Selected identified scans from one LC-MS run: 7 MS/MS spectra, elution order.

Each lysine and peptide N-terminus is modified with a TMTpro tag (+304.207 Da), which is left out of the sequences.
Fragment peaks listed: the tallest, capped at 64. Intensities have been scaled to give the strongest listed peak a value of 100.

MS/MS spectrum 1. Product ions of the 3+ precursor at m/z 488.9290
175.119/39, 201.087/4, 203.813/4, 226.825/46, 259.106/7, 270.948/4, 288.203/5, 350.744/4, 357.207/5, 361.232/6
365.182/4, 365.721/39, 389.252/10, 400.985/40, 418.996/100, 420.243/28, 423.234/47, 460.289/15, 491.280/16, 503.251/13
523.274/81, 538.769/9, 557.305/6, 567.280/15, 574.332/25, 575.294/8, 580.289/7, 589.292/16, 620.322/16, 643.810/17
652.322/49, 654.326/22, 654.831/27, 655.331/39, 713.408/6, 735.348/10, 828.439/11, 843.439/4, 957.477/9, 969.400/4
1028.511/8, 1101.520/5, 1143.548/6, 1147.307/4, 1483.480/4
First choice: DAEDRNATIR
Est. probability: 0.99
Could also be: none
Identified fragments:
175.119/39 y1, 201.087/4 AE internal, 203.813/4 unknown, 226.825/46 unknown, 259.106/7 unknown, 270.948/4 unknown, 288.203/5 y2, 350.744/4 unknown, 357.207/5 y6-NH3^2, 361.232/6 unknown
365.182/4 unknown, 365.721/39 y6^2, 389.252/10 y3, 400.985/40 unknown, 418.996/100 unknown, 420.243/28 b1, 423.234/47 y7^2, 460.289/15 y4, 491.280/16 b2, 503.251/13 b6^2
523.274/81 y9^2, 538.769/9 b7^2, 557.305/6 y5-NH3, 567.280/15 unknown, 574.332/25 y5, 575.294/8 unknown, 580.289/7 b8-H2O^2, 589.292/16 b8^2, 620.322/16 b3, 643.810/17 unknown
652.322/49 unknown, 654.326/22 unknown, 654.831/27 unknown, 655.331/39 unknown, 713.408/6 y6-NH3, 735.348/10 b4, 828.439/11 y7-NH3, 843.439/4 unknown, 957.477/9 y8-NH3, 969.400/4 unknown
1028.511/8 y9-NH3, 1101.520/5 unknown, 1143.548/6 unknown, 1147.307/4 unknown, 1483.480/4 unknown

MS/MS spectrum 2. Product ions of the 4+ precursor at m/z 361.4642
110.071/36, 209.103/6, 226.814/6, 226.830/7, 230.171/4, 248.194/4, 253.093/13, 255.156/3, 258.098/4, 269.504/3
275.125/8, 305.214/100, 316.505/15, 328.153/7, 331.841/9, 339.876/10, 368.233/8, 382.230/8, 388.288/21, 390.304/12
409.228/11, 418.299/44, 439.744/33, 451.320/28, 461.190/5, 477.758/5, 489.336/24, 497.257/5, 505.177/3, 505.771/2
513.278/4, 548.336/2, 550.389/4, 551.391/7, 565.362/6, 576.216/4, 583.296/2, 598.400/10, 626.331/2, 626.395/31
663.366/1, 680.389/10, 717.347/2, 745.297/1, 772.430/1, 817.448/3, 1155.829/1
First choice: LAHHDNK
Est. probability: 0.99
Could also be: none
Identified fragments:
110.071/36 immonium H, 209.103/6 AH internal, 226.814/6 unknown, 226.830/7 unknown, 230.171/4 unknown, 248.194/4 unknown, 253.093/13 HD internal, 255.156/3 b4^3, 258.098/4 unknown, 269.504/3 unknown
275.125/8 HH internal, 305.214/100 intact tag, 316.505/15 unknown, 328.153/7 unknown, 331.841/9 unknown, 339.876/10 unknown, 368.233/8 unknown, 382.230/8 b4^2, 388.288/21 unknown, 390.304/12 a1
409.228/11 y4^2, 418.299/44 b1, 439.744/33 b5^2, 451.320/28 y1, 461.190/5 AHHD internal, 477.758/5 y5^2, 489.336/24 b2, 497.257/5 unknown, 505.177/3 unknown, 505.771/2 unknown
513.278/4 y6^2, 548.336/2 y2-NH3, 550.389/4 unknown, 551.391/7 unknown, 565.362/6 y2, 576.216/4 unknown, 583.296/2 unknown, 598.400/10 a3, 626.331/2 unknown, 626.395/31 b3
663.366/1 y3-NH3, 680.389/10 y3, 717.347/2 unknown, 745.297/1 unknown, 772.430/1 unknown, 817.448/3 y4, 1155.829/1 unknown

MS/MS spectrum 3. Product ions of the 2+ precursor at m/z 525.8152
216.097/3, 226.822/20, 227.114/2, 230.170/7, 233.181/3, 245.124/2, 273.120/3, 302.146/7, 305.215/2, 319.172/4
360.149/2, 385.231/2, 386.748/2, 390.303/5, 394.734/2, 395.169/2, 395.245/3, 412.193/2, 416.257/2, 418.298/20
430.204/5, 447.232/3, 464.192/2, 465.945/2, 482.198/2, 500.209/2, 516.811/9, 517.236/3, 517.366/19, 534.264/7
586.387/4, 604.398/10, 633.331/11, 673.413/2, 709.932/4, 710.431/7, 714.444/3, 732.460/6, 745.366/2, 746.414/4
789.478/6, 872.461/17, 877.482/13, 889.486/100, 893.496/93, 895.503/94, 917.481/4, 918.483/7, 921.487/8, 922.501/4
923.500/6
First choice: LVSQGSR
Est. probability: 0.99
Could also be: none
Identified fragments:
216.097/3 unknown, 226.822/20 unknown, 227.114/2 unknown, 230.170/7 unknown, 233.181/3 unknown, 245.124/2 y2-NH3, 273.120/3 SQG internal, 302.146/7 y3-NH3, 305.215/2 intact tag, 319.172/4 y3
360.149/2 SQGS internal, 385.231/2 unknown, 386.748/2 unknown, 390.303/5 a1, 394.734/2 unknown, 395.169/2 unknown, 395.245/3 unknown, 412.193/2 unknown, 416.257/2 unknown, 418.298/20 b1
430.204/5 y4-NH3, 447.232/3 y4, 464.192/2 unknown, 465.945/2 unknown, 482.198/2 unknown, 500.209/2 unknown, 516.811/9 parent-H2O^2, 517.236/3 y5-NH3, 517.366/19 b2, 534.264/7 y5
586.387/4 b3-H2O, 604.398/10 b3, 633.331/11 y6, 673.413/2 unknown, 709.932/4 unknown, 710.431/7 unknown, 714.444/3 b4-H2O, 732.460/6 b4, 745.366/2 unknown, 746.414/4 unknown
789.478/6 b5, 872.461/17 unknown, 877.482/13 unknown, 889.486/100 unknown, 893.496/93 unknown, 895.503/94 unknown, 917.481/4 unknown, 918.483/7 unknown, 921.487/8 unknown, 922.501/4 unknown
923.500/6 unknown

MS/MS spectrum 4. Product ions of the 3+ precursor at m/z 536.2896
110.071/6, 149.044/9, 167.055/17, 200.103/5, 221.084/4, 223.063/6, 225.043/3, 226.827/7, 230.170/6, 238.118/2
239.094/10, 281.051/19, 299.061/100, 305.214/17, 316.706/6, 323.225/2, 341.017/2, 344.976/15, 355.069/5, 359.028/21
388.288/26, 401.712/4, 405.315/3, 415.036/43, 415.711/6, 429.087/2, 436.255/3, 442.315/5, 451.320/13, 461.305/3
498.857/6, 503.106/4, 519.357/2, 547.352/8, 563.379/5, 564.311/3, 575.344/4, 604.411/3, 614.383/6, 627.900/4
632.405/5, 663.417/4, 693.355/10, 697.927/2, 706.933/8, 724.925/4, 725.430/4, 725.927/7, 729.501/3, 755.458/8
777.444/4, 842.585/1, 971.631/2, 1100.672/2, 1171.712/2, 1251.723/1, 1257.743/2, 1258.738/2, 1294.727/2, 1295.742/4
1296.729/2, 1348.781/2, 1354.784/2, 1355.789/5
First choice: MQEHYYK
Est. probability: 0.90
Could also be: none
Identified fragments:
110.071/6 immonium H, 149.044/9 unknown, 167.055/17 unknown, 200.103/5 unknown, 221.084/4 unknown, 223.063/6 unknown, 225.043/3 unknown, 226.827/7 unknown, 230.170/6 unknown, 238.118/2 unknown
239.094/10 unknown, 281.051/19 unknown, 299.061/100 unknown, 305.214/17 intact tag, 316.706/6 unknown, 323.225/2 unknown, 341.017/2 unknown, 344.976/15 unknown, 355.069/5 unknown, 359.028/21 unknown
388.288/26 unknown, 401.712/4 unknown, 405.315/3 unknown, 415.036/43 unknown, 415.711/6 b4^2, 429.087/2 unknown, 436.255/3 b1, 442.315/5 unknown, 451.320/13 y1, 461.305/3 unknown
498.857/6 unknown, 503.106/4 unknown, 519.357/2 unknown, 547.352/8 unknown, 563.379/5 unknown, 564.311/3 b2, 575.344/4 unknown, 604.411/3 unknown, 614.383/6 y2, 627.900/4 unknown
632.405/5 unknown, 663.417/4 unknown, 693.355/10 b3, 697.927/2 unknown, 706.933/8 unknown, 724.925/4 unknown, 725.430/4 unknown, 725.927/7 unknown, 729.501/3 unknown, 755.458/8 unknown
777.444/4 y3, 842.585/1 unknown, 971.631/2 unknown, 1100.672/2 unknown, 1171.712/2 unknown, 1251.723/1 unknown, 1257.743/2 unknown, 1258.738/2 unknown, 1294.727/2 unknown, 1295.742/4 unknown
1296.729/2 unknown, 1348.781/2 unknown, 1354.784/2 unknown, 1355.789/5 unknown

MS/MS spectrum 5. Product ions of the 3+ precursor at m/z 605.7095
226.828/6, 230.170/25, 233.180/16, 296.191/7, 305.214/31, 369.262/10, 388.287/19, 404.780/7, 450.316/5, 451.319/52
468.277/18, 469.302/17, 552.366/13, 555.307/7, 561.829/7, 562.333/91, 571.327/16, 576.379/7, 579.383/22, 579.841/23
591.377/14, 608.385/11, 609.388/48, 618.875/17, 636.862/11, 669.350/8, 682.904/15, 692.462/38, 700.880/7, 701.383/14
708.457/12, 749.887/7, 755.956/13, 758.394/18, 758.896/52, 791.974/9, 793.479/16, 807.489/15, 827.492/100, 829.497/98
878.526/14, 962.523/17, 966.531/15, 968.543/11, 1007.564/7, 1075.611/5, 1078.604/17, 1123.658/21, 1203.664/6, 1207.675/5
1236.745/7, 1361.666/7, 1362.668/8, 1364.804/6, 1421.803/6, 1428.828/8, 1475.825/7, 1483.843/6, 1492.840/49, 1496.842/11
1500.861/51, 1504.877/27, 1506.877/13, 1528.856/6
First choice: KAEADIQK
Est. probability: 0.99
Could also be: none
Identified fragments:
226.828/6 unknown, 230.170/25 unknown, 233.180/16 unknown, 296.191/7 unknown, 305.214/31 intact tag, 369.262/10 b1^2, 388.287/19 unknown, 404.780/7 b2^2, 450.316/5 unknown, 451.319/52 y1
468.277/18 unknown, 469.302/17 b3^2, 552.366/13 unknown, 555.307/7 unknown, 561.829/7 unknown, 562.333/91 b5^2, 571.327/16 unknown, 576.379/7 unknown, 579.383/22 y2, 579.841/23 unknown
591.377/14 unknown, 608.385/11 unknown, 609.388/48 unknown, 618.875/17 b6^2, 636.862/11 unknown, 669.350/8 unknown, 682.904/15 b7^2, 692.462/38 y3, 700.880/7 unknown, 701.383/14 unknown
708.457/12 unknown, 749.887/7 unknown, 755.956/13 unknown, 758.394/18 unknown, 758.896/52 unknown, 791.974/9 unknown, 793.479/16 unknown, 807.489/15 y4, 827.492/100 unknown, 829.497/98 unknown
878.526/14 y5, 962.523/17 unknown, 966.531/15 unknown, 968.543/11 unknown, 1007.564/7 y6, 1075.611/5 unknown, 1078.604/17 y7, 1123.658/21 b5, 1203.664/6 unknown, 1207.675/5 unknown
1236.745/7 b6, 1361.666/7 unknown, 1362.668/8 unknown, 1364.804/6 b7, 1421.803/6 unknown, 1428.828/8 unknown, 1475.825/7 unknown, 1483.843/6 unknown, 1492.840/49 unknown, 1496.842/11 unknown
1500.861/51 unknown, 1504.877/27 unknown, 1506.877/13 unknown, 1528.856/6 unknown

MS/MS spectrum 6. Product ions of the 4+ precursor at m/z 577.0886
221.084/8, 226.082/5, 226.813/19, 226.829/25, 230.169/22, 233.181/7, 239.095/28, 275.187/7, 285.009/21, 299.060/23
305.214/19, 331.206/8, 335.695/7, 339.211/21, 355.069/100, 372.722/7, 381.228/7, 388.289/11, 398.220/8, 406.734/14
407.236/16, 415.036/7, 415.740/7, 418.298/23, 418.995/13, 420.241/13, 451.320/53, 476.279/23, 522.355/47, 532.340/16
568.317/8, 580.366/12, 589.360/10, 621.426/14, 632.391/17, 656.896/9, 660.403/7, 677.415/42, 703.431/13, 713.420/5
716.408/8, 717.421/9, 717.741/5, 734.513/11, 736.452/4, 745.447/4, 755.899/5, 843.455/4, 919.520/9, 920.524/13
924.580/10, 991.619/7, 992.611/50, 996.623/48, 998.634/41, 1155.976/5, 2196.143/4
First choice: GNLQYKENEVAK
Est. probability: 0.99
Could also be: none
Identified fragments:
221.084/8 unknown, 226.082/5 unknown, 226.813/19 unknown, 226.829/25 unknown, 230.169/22 unknown, 233.181/7 unknown, 239.095/28 unknown, 275.187/7 unknown, 285.009/21 unknown, 299.060/23 unknown
305.214/19 intact tag, 331.206/8 unknown, 335.695/7 unknown, 339.211/21 unknown, 355.069/100 unknown, 372.722/7 unknown, 381.228/7 unknown, 388.289/11 unknown, 398.220/8 unknown, 406.734/14 unknown
407.236/16 unknown, 415.036/7 unknown, 415.740/7 unknown, 418.298/23 unknown, 418.995/13 unknown, 420.241/13 unknown, 451.320/53 y1, 476.279/23 b2, 522.355/47 y2, 532.340/16 unknown
568.317/8 unknown, 580.366/12 unknown, 589.360/10 b3, 621.426/14 y3, 632.391/17 unknown, 656.896/9 b6^2, 660.403/7 unknown, 677.415/42 unknown, 703.431/13 unknown, 713.420/5 unknown
716.408/8 unknown, 717.421/9 b4, 717.741/5 unknown, 734.513/11 unknown, 736.452/4 unknown, 745.447/4 unknown, 755.899/5 unknown, 843.455/4 unknown, 919.520/9 unknown, 920.524/13 unknown
924.580/10 unknown, 991.619/7 unknown, 992.611/50 unknown, 996.623/48 unknown, 998.634/41 unknown, 1155.976/5 unknown, 2196.143/4 unknown

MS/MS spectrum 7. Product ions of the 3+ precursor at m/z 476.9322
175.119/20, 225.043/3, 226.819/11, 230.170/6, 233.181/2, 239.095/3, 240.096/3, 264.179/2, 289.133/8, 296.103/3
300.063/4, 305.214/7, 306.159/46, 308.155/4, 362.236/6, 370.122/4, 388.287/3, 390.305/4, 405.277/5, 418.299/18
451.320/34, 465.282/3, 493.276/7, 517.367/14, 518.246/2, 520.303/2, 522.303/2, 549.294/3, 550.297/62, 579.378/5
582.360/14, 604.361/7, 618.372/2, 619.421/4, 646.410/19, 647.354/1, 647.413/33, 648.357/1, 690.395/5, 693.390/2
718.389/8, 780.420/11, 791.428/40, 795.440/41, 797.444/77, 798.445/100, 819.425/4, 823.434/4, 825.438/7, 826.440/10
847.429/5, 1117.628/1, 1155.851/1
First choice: GMGPAEMK
Est. probability: 0.99
Could also be: none
Identified fragments:
175.119/20 unknown, 225.043/3 unknown, 226.819/11 unknown, 230.170/6 unknown, 233.181/2 unknown, 239.095/3 unknown, 240.096/3 unknown, 264.179/2 unknown, 289.133/8 unknown, 296.103/3 unknown
300.063/4 unknown, 305.214/7 intact tag, 306.159/46 unknown, 308.155/4 unknown, 362.236/6 b1, 370.122/4 unknown, 388.287/3 unknown, 390.305/4 unknown, 405.277/5 unknown, 418.299/18 unknown
451.320/34 y1, 465.282/3 a2, 493.276/7 b2, 517.367/14 unknown, 518.246/2 unknown, 520.303/2 unknown, 522.303/2 a3, 549.294/3 unknown, 550.297/62 b3, 579.378/5 unknown
582.360/14 y2, 604.361/7 unknown, 618.372/2 unknown, 619.421/4 unknown, 646.410/19 unknown, 647.354/1 b4, 647.413/33 unknown, 648.357/1 unknown, 690.395/5 a5, 693.390/2 y3-H2O
718.389/8 b5, 780.420/11 unknown, 791.428/40 unknown, 795.440/41 unknown, 797.444/77 unknown, 798.445/100 unknown, 819.425/4 unknown, 823.434/4 unknown, 825.438/7 unknown, 826.440/10 unknown
847.429/5 b6, 1117.628/1 unknown, 1155.851/1 unknown

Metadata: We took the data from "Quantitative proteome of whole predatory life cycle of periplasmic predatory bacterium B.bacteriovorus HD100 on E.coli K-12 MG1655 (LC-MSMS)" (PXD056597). Species sampled: Bdellovibrio bacteriovorus HD100. Conditions of this sample: strain: HD100 and K-12 MG1655; material: cell pellet; genotype: wild type; medium: Ca/HEPES buffer. The protein sample was treated with trypsin for digestion. MS used: Orbitrap Fusion Lumos.